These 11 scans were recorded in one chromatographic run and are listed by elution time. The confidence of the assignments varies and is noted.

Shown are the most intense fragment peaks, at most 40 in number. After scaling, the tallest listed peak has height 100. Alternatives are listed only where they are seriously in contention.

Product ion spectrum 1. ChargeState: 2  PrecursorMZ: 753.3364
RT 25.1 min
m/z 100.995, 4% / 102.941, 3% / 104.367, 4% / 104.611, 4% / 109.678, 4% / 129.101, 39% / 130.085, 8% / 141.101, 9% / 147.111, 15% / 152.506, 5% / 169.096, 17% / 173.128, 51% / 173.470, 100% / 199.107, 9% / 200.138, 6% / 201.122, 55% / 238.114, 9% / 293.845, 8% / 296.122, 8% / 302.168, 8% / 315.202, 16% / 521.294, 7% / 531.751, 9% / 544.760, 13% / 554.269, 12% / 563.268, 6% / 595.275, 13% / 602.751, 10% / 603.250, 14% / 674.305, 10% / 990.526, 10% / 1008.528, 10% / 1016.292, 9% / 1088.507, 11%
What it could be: not identified

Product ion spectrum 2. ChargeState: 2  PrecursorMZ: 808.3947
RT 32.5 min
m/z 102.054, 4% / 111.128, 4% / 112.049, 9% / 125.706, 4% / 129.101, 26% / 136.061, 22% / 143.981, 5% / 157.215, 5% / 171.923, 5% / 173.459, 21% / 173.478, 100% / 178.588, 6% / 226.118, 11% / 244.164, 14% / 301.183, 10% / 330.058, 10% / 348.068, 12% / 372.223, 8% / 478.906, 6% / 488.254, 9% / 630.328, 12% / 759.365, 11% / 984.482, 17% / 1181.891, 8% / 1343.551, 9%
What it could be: not identified

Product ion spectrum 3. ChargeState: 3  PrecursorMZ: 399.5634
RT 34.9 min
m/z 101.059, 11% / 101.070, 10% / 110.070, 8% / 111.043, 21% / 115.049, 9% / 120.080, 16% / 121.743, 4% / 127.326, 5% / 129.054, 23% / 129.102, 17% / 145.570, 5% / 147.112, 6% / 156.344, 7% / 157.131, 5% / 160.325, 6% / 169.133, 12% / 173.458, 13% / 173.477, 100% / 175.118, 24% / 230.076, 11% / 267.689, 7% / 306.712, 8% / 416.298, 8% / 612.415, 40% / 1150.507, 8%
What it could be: {"GGQDNIPVLKR": "85%", "anything else": "15%"}
Error: +0.9 ppm | Share of listed intensity explained: 26% | Protein match: Sodium/potassium-transporting ATPase subunit alpha-3 (ATP1A3, P13637) | Organism: Homo sapiens
Peak assignments: 175.118 y1, 416.298 y3, 612.415 y5, 306.712 y5^2+, 115.049 b2, 101.070 Imm-Q

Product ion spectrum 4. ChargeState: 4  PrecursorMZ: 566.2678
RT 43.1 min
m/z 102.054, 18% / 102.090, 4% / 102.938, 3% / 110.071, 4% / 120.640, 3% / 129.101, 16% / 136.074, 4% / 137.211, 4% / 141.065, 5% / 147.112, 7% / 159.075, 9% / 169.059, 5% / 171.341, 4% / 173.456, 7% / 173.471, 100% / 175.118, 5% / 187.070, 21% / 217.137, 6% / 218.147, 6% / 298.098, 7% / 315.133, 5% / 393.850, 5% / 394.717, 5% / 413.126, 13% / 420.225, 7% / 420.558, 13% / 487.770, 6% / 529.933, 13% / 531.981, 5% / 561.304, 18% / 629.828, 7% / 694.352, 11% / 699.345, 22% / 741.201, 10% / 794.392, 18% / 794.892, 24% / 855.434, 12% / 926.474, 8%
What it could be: {"EGEDMIAEEHFGSEKIRER": "90%"}
Error: +1.7 ppm | Share of listed intensity explained: 42% | Protein match: Spectrin beta chain, non-erythrocytic 1 (SPTBN1, Q01082) | Organism: Homo sapiens
Peak assignments: 175.118 y1, 487.770 y8^2+, 561.304 y9^2+, 629.828 y10^2+, 420.225 y10^3+, 694.352 y11^2+, 794.392 y13^2+, 529.933 y13^3+, 187.070 b2, 169.059 b2-18, 298.098 b3-18, 413.126 b4-18, 102.054 a1, 159.075 a2, 110.071 Imm-H, 794.892 y13^2+ isotope

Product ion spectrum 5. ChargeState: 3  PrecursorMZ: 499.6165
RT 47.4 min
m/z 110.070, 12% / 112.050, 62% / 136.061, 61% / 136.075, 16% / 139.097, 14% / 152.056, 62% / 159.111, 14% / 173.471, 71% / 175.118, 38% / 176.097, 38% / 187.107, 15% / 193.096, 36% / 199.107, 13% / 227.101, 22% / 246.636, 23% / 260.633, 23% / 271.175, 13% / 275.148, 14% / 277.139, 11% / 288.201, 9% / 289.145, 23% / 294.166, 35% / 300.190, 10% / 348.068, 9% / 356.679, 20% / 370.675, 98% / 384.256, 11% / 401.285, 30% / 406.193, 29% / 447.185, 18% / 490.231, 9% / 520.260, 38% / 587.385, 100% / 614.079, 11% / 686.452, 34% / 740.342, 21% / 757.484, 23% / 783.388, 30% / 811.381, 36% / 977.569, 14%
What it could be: {"HRPELIDYGKLR": "60%", "anything else": "40%"}
Peak assignments: 175.118 y1, 288.201 y2, 977.569 y8, 294.166 b2, 520.260 b4, 260.633 b4^2+, 271.175 y2-17, 277.139 b2-17, 187.107 b3-18^2+, 110.070 Imm-H, 136.075 Imm-Y

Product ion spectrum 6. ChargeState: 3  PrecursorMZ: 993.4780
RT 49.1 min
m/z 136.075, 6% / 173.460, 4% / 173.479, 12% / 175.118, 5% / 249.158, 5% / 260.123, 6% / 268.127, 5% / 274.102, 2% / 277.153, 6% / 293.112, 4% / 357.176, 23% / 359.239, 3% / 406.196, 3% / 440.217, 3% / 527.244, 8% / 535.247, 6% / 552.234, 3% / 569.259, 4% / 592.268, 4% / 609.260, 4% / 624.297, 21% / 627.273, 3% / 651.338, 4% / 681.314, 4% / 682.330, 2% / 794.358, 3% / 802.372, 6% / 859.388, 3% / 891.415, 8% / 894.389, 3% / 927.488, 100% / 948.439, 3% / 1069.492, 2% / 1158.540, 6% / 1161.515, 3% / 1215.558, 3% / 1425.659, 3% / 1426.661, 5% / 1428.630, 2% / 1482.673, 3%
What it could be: {"(-17.03)-QTQPPKGWLEAM(+15.99)EEPTQTGSNLHMLR": "25%", "(-17.03)-QTQPPKGWLEAMEEPTQTGSNLHM(+15.99)LR": "10%", "anything else": "65%"}
The fragments leave the site open.
Peak assignments for the first candidate: 175.118 y1, 927.488 y8, 1158.540 y20^2+, 535.247 b5, 1425.659 y25-17^2+

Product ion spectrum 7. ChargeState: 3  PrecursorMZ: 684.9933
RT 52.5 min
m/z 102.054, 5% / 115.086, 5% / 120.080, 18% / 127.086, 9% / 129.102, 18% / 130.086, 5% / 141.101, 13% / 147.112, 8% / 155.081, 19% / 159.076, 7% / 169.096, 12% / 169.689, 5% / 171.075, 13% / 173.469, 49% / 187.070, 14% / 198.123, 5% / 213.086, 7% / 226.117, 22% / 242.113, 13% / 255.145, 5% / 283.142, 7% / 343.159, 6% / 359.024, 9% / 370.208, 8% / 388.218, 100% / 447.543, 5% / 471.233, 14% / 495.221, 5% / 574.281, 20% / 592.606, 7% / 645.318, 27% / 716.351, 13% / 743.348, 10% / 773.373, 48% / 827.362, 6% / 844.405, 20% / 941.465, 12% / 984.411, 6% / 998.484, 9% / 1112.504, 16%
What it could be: {"ANLAC(+57.02)SPLGGGEPSPGAGEPSK": "55%", "anything else": "45%"}
Peak assignments: 147.112 y1, 645.318 y7, 1112.504 y12, 370.208 b4, 941.465 b10, 998.484 b11, 129.102 y1-18, 130.086 y1-17, 102.054 Imm-E

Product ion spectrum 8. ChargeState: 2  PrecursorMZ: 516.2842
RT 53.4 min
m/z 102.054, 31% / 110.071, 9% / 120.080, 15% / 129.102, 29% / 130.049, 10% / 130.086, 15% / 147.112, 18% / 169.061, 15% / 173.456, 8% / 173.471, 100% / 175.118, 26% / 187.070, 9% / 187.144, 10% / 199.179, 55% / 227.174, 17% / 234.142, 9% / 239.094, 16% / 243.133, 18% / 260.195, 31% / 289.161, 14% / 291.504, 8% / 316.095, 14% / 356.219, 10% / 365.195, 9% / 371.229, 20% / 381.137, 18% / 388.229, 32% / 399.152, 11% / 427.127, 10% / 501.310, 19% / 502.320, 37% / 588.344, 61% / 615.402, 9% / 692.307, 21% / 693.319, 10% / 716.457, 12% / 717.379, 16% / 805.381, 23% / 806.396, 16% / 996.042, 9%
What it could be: {"EGETIIELK": "98%"}
Error: -0.8 ppm | Share of listed intensity explained: 29% | Protein match: Leukocyte surface antigen CD47 (CD47, Q08722) | Organism: Homo sapiens
Peak assignments: 147.112 y1, 260.195 y2, 502.320 y4, 615.402 y5, 716.457 y6, 187.070 b2, 129.102 y1-18, 130.086 y1-17, 371.229 y3-18, 169.061 b2-18, 399.152 b4-18, 102.054 a1

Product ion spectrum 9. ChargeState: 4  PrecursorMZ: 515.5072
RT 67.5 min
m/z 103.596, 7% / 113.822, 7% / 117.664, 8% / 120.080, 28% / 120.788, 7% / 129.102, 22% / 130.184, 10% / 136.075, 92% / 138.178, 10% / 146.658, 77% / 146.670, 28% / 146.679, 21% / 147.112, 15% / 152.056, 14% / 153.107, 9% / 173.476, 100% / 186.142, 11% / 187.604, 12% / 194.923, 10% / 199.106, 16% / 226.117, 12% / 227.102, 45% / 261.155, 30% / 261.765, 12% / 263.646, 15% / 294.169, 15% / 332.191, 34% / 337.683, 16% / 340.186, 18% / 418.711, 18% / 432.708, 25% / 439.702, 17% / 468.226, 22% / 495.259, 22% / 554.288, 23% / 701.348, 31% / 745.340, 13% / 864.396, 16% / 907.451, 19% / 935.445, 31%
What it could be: {"KGVDETYAFLTM(+15.99)TPDINK": "60%", "anything else": "40%"}
Peak assignments: 147.112 y1, 261.155 y2, 935.445 y8, 468.226 y8^2+, 864.396 b8, 432.708 b8^2+, 129.102 y1-18, 495.259 internal YAFL, 120.080 Imm-F, 136.075 Imm-Y

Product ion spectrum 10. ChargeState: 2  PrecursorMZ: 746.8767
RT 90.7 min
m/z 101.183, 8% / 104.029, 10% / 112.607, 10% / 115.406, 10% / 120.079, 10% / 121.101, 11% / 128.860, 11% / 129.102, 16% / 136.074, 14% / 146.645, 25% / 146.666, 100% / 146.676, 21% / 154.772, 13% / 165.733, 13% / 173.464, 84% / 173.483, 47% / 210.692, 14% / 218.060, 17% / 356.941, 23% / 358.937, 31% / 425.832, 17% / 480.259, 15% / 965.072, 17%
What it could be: not identified

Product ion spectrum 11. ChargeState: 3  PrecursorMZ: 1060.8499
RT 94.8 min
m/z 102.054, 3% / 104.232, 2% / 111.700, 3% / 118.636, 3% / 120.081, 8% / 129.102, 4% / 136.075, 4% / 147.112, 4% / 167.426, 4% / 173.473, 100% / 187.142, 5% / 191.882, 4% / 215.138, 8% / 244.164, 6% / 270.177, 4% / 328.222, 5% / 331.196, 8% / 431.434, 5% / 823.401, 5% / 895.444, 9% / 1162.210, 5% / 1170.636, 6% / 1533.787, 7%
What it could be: {"TLLIDRDLTEFSELEYSEMGSSFSVSPK": "90%"}
Error: +1.8 ppm | Share of listed intensity explained: 37% | Protein match: Reticulon-4 (RTN4, Q9NQC3) | Organism: Homo sapiens
Peak assignments: 147.112 y1, 244.164 y2, 331.196 y3, 895.444 y9, 215.138 b2, 328.222 b3, 1170.636 b10, 1533.787 b13, 129.102 y1-18, 187.142 a2, 102.054 Imm-E, 120.081 Imm-F, 136.075 Imm-Y

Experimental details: Species sampled: Homo sapiens. Proteolysis: trypsin. Mass spectrometer Orbitrap Fusion, fragmentation HCD.